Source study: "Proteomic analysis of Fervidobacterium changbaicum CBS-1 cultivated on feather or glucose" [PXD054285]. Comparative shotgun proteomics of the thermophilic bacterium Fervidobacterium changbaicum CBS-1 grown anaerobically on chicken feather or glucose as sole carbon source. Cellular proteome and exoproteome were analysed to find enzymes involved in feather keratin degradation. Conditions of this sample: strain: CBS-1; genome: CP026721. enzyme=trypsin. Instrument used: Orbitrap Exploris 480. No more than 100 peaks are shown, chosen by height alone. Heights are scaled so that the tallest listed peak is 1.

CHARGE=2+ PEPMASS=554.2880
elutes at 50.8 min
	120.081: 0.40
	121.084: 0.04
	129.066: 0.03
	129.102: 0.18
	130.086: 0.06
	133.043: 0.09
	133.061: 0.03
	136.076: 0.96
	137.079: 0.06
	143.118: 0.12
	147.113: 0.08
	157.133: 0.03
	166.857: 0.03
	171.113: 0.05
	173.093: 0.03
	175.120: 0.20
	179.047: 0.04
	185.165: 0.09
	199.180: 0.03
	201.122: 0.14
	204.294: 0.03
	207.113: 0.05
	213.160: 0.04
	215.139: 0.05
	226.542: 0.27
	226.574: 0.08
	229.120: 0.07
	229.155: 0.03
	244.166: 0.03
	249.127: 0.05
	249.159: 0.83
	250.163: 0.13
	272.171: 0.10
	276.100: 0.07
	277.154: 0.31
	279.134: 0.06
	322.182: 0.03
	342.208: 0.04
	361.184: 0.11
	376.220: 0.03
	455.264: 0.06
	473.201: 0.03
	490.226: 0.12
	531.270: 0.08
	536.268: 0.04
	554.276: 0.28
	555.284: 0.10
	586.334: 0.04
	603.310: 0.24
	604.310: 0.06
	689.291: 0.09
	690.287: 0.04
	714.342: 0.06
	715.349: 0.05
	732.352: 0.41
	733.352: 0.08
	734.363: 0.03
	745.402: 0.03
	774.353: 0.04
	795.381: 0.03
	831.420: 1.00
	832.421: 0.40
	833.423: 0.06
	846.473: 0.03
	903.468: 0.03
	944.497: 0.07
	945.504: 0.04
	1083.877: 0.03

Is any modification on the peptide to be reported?
Yes, this peptide carries deamidation on Q6.

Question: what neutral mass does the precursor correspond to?
Multiplying (m/z − 1.00728) by 2 gives a neutral mass of 1106.561 Da.

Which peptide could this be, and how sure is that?
YIVEIQ(deam)GER
Confidence: 0.99

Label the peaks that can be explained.
831.420 is y7 | 136.076 is imm(Y) | 249.159 is a2 | 732.352 is y6 | 832.421 is y7 13C | 277.154 is b2 | 603.310 is y5 | 175.120 is y1 | 201.122 is int VE-28 | 250.163 is a2 13C | 490.226 is y4 | 361.184 is y3 | 185.165 is int IV-28 | 733.352 is y6 13C | 944.497 is y8 | 229.120 is int VE | 833.423 is y7 13C2 | 137.079 is imm(Y) 13C | 604.310 is y5 13C | 714.342 is y6-18 | 715.349 is y6-18 13C | 213.160 is int IV | 945.504 is y8 13C | 376.220 is b3 | 473.201 is y4-17

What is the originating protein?
Uncharacterized protein (CBS1_04960, A0ABX5QRW9), residues 133 to 141.

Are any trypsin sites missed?
No, none.

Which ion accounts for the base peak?
m/z 831.420 is assigned as y7, that is, the last 7 residues (VEIQGER), charge 1+.

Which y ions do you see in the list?
y1, y3, y4, y5, y6, y7 and y8.